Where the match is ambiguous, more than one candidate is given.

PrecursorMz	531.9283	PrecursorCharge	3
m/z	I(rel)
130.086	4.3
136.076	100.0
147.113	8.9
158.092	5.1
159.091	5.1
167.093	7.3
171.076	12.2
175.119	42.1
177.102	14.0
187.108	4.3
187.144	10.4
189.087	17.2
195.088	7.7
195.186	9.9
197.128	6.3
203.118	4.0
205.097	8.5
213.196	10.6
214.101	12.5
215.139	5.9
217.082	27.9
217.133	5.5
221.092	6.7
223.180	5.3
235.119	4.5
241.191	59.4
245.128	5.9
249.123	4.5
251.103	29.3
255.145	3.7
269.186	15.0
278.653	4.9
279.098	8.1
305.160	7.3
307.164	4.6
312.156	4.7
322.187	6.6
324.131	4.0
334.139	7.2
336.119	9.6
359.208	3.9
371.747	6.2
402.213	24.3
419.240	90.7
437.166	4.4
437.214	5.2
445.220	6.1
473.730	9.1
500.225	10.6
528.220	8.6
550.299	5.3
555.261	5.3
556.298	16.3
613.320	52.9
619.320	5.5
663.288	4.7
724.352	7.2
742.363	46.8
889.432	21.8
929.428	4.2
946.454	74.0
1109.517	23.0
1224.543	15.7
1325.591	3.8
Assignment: (ac)-ILTDYGFEGHPFR
ID confidence: 0.99
Close rivals: none close
Molecular formula: C75H104N18O21; Error: +0.5 ppm; Share of listed intensity explained: 86%; Protein: NADH dehydrogenase [ubiquinone] iron-sulfur protein 3, mitochondrial (NDUFS3, O75489); Position in protein: 187-199; Protein's organism: Homo sapiens; Observed mass: 1592.763 Da; Order taken from the database: I1-L2
Matched peaks:
ion	m/z
imm. Y	136.08
y3	419.24
y8	946.45
a2	241.19
y5	613.32
y6	742.36
y1	175.12
int. DY-CO	251.10
int. TD	217.08
y3-NH3	402.21
y9	1109.52
y7	889.43
int. TD-CO	189.09
y4	556.30
y10	1224.54
b2	269.19
int. GF-CO	177.10
int. LT-CO	187.14
int. DYG	336.12
y8++	473.73
int. GF	205.10
int. DY	279.10
int. GH	195.09
y2-NH3	305.16
int. GH-CO	167.09
int. GFE	334.14
y6-H2O	724.35
int. YG	221.09
y2	322.19
int. LT-H2O	197.13
y7++	445.22
int. LT	215.14
int. PF	245.13
int. PF-CO	217.13
y9++	555.26
y1-NH3	158.09
y4++	278.65
y5++	307.16
int. HP	235.12
int. TDYG	437.17
y8-NH3	929.43
int. EGH	324.13
y11	1325.59

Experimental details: Organism(s): Homo sapiens. Cleavage enzyme: trypsin. Tandem mass spectra were obtained by HCD.